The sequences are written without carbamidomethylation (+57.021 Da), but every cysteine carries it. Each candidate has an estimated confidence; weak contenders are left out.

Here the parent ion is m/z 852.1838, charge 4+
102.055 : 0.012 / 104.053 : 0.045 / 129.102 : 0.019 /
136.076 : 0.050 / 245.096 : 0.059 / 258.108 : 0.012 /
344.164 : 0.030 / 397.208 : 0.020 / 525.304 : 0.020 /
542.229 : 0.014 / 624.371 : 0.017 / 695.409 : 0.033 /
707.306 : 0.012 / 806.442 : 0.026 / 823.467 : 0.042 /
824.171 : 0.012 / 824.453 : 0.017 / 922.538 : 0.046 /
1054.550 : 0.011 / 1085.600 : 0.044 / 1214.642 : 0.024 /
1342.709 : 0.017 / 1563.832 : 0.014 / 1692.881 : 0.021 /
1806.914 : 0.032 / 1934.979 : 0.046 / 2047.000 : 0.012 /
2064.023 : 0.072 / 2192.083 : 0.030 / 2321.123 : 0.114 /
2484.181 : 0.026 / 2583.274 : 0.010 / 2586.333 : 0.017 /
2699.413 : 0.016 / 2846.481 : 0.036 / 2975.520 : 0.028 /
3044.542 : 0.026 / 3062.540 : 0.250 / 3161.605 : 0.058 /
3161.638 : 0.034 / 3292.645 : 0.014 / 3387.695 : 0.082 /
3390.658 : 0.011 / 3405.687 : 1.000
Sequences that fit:
  [Acetyl]-AMVSEFLKQARFLENQEQEYVQAVKSYK 0.99
Chemical formula: C153H237N39O47S | Mass error: -0.4 ppm | Matched intensity: 53% | Backbone bonds with an ion: 20 of 27 | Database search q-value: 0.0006 | From protein: Annexin A1 (Anxa1, P10107) | Protein positions: 2-29
Peak assignments:
102.055 : 0.012 = E immonium / 104.053 : 0.045 = M immonium / 129.102 : 0.019 = y(1)-H2O /
136.076 : 0.050 = Y immonium / 245.096 : 0.059 = b(2) / 258.108 : 0.012 = int. QE /
344.164 : 0.030 = b(3) / 397.208 : 0.020 = y(3) / 525.304 : 0.020 = y(4) /
542.229 : 0.014 = b(5)-H2O / 624.371 : 0.017 = y(5) / 695.409 : 0.033 = y(6) /
707.306 : 0.012 = b(6) / 806.442 : 0.026 = y(7)-NH3 / 823.467 : 0.042 = y(7) /
824.171 : 0.012 = ? / 824.453 : 0.017 = ? / 922.538 : 0.046 = y(8) /
1054.550 : 0.011 = y(26)+++ / 1085.600 : 0.044 = y(9) / 1214.642 : 0.024 = y(10) /
1342.709 : 0.017 = y(11) / 1563.832 : 0.014 = b(13) / 1692.881 : 0.021 = b(14) /
1806.914 : 0.032 = b(15) / 1934.979 : 0.046 = b(16) / 2047.000 : 0.012 = b(17)-NH3 /
2064.023 : 0.072 = b(17) / 2192.083 : 0.030 = b(18) / 2321.123 : 0.114 = b(19) /
2484.181 : 0.026 = b(20) / 2583.274 : 0.010 = b(21) / 2586.333 : 0.017 = y(21) /
2699.413 : 0.016 = y(22) / 2846.481 : 0.036 = y(23) / 2975.520 : 0.028 = y(24) /
3044.542 : 0.026 = y(25)-H2O / 3062.540 : 0.250 = y(25) / 3161.605 : 0.058 = ? /
3161.638 : 0.034 = y(26) / 3292.645 : 0.014 = y(27) / 3387.695 : 0.082 = ? /
3390.658 : 0.011 = ? / 3405.687 : 1.000 = ?

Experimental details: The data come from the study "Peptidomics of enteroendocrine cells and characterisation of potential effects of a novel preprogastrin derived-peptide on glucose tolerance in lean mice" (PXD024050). organism=Mus musculus. Protease used: trypsin. Measurements were performed with Q Exactive as the instrument.